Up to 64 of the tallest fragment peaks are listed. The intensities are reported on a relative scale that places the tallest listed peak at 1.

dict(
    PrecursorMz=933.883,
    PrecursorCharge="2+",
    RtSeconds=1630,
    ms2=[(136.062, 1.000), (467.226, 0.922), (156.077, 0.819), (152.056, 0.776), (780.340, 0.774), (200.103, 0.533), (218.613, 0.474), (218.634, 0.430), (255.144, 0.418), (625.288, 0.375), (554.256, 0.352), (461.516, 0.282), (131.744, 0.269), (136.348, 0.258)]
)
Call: AQQGEEEDEAPESPDVH (90%)
Calculated monoisotopic mass: 1865.7551 Da | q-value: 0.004 | Order not fixed by the main ion series: A1-Q2, Q3-E12, P14-D15
Identified fragments: 156.077 y1 +H; 255.144 y2 +V; 467.226 y4 +PD; 554.256 y5 +S; 200.103 b2 +AQ

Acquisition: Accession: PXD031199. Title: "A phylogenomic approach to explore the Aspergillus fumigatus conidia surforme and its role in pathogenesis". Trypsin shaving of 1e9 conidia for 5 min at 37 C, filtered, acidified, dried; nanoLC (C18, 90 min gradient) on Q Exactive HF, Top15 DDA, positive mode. Experimental condition: material: conidial surface peptides (trypsin shaving); medium: potato dextrose agar. Protease for the digest: trypsin. What were the spectra measured on? Q Exactive HF.